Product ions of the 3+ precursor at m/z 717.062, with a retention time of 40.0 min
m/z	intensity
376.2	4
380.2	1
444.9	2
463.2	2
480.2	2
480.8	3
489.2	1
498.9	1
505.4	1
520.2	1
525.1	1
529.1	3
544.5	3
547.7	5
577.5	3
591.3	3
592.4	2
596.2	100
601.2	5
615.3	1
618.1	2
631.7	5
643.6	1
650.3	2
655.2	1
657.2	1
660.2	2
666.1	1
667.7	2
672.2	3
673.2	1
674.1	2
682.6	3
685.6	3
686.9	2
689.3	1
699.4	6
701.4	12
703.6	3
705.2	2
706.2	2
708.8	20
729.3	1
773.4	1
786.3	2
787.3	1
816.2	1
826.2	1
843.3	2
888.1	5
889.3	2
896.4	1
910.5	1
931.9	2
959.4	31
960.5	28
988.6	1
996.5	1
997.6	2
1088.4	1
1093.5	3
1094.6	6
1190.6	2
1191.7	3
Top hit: [TMT6plex]-LSEDVDAPPPLGGAELALR (confident, 99%)
PTMs: a TMT 6/10/11-plex tag on the N-terminus
Elemental formula: C92[13C]4H158N23[15N]O31
Explained intensity: 53%
Cleavages seen: 7 of 18
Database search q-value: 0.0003
Protein: E3 ubiquitin-protein ligase MGRN1 (MGRN1, O60291)
Protein positions: 470-488
Observed mass: 2148.164 Da
Assigned peaks:
mz,ion
596.2,y12 2+
959.4,b7
701.4,b12-H2O 2+
601.2,y5
547.7,y11 2+
631.7,y13 2+
1093.5,y11
672.2,y6
786.3,y8
674.1,b4
787.3,y8 13C
673.2,y6 13C

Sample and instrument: Source species: Homo sapiens. Sample conditions: material: cells (streptavidin-enriched proximity-labeled proteins); genotype: doxycycline-inducible AT1R-APEX overexpression; extract: biotin-streptavidin enrichment; method: TMT multiplexed labeling, Orbitrap. Proteolysis was carried out with trypsin. Fragmented by CID. The fragment scans are low resolution (about ±0.5 m/z).